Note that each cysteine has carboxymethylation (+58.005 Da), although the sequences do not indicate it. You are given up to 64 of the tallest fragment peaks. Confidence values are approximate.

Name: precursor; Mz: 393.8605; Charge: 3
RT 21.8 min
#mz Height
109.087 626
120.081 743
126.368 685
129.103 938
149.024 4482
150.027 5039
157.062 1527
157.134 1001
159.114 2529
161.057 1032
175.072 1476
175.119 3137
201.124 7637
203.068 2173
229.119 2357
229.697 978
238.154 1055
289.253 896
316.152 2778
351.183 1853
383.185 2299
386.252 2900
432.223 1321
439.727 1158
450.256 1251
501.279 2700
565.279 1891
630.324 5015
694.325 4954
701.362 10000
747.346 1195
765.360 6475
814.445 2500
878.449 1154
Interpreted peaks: 175.12: y1 +R, 450.26: y3 +M(+15.99)K, 565.28: y4 +D, 694.33: y5 +E, 765.36: y6 +A, 383.19: y6²⁺, 878.45: y7 +L, 439.73: y7²⁺, 386.25: y3-CH4SO, 501.28: y4-CH4SO, 630.32: y5-CH4SO, 701.36: y6-CH4SO, 747.35: y6-H2O, 351.18: y6-CH4SO²⁺, 814.45: y7-CH4SO, 159.11: a2, 316.15: internal SDL
Leading candidate: VSDLAEDM(+15.99)KR
Match probability: 0.99
PTMs: oxidation on M8; Molecular formula: C47H82N14O19S; Monoisotopic mass: 1178.5601 Da; Intensity explained: 61%; Cleavages seen: 6 of 9; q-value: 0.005; Protein's organism: Mytilus edulis; Order taken from the database: V1-D3, M8-K9

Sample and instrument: Species sampled: Mytilus edulis. The digest was prepared with trypsin. MS instrument: Orbitrap Fusion.